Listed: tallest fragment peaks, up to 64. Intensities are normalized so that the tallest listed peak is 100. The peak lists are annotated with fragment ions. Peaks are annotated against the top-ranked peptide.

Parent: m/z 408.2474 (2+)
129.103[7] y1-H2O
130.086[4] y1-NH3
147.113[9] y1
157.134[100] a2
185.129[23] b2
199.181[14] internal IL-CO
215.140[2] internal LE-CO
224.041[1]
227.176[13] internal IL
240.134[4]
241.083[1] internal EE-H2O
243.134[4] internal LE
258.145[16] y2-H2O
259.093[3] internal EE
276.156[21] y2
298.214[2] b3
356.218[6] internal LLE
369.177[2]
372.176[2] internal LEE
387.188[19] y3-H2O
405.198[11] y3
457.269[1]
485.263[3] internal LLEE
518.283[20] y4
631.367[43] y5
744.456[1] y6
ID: AILLEEK [99%]
PTMs: none
Calculated monoisotopic mass: 814.4800 Da
Precursor mass error: +0.3 ppm
Share of listed intensity explained: 98%
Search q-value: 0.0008
Protein match: Phosphoenolpyruvate-protein phosphotransferase (ptsI, P08838)
Observed mass: 814.480 Da
Residues whose order the peaks leave open: none

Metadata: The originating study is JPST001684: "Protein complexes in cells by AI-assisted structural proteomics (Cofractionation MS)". The biological source of the sample is Bacillus subtilis subsp. subtilis str. 168. The sample: strain: 168. Cleavage enzyme: trypsin. Mass spectrometer used: Q Exactive.